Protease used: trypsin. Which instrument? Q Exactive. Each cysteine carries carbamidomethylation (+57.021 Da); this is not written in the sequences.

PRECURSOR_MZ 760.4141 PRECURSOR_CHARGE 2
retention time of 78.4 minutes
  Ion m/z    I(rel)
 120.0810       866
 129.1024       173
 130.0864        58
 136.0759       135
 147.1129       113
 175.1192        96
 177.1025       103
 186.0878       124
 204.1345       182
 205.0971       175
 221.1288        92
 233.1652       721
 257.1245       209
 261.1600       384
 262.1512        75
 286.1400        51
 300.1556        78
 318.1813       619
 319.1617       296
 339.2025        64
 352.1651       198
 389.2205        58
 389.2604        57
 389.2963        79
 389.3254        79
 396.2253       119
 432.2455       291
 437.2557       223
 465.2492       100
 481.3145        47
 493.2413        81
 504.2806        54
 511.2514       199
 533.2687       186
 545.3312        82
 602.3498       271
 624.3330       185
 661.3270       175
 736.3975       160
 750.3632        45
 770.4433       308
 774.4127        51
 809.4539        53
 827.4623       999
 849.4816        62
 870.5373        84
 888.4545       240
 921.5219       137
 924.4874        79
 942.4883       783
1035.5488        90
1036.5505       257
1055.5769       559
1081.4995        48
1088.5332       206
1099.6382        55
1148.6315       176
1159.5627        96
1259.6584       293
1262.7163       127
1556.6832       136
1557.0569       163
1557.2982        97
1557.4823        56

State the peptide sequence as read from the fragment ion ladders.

In neutral form, the 2+ precursor at m/z 760.4141 has a mass of 1518.814 Da.

The y ladder begins at 19.018 (water plus a proton) and is read from the C-terminus:
y1 147.1129: +128.0951 = K
y2 204.1345: +57.0216 = G
y3 319.1617: +115.0272 = D
y4 432.2455: +113.0838 = L/I
y5 545.3312: +113.0857 = L/I
y6 602.3498: +57.0186 = G
y8 770.4433: +168.0935 = a mass that would fit A + P
y9 827.4623: +57.0190 = G
y10 942.4883: +115.0260 = tentatively D
y11 1055.5769: +113.0886 = L/I
y13 1259.6584: +204.0815 = a mass that would fit F + G
Last y ion to MH+: 260.16 = a mass that would fit F + L/I

Starting from a proton (1.007), the b series reads from the N-terminus:
b2 261.1600: +260.1527 = a mass that would fit F + L/I
b3 318.1813: +57.0213 = G
b4 465.2492: +147.0679 = F

The steps fix <260.1527>GFL<115.0260>G<168.0935>GLLDGK, where a mass stands for residues that they leave open. L stands for leucine or isoleucine, which have the same mass.

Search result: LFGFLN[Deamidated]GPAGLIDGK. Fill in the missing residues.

LF weighs 260.152, for the gap of 260.1527.
N[Deamidated] weighs 115.027, for the gap of 115.0260.
PA weighs 168.090, for the gap of 168.0935.
The peptide's calculated mass is 1518.808 Da.

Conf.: confident
Peaks accounted for: Imm-F = 120.08 | y1-18 = 129.10 | y1-17 = 130.09 | y1 = 147.11 | int FG-28 = 177.10 | y2 = 204.13 | int FG = 205.10 | a2 = 233.17 | b2 = 261.16 | int LN[Deamidated]G = 286.14 | b3 = 318.18 | y3 = 319.16 | int PAGL = 339.20 | int FGF = 352.17 | y4 = 432.25 | a4 = 437.26 | b4 = 465.25 | y5 = 545.33 | y6 = 602.35 | y8 = 770.44 | y9-18 = 809.45 | y9 = 827.46 | y10-18 = 924.49 | y10 = 942.49 | y11 = 1055.58 | y13 = 1259.66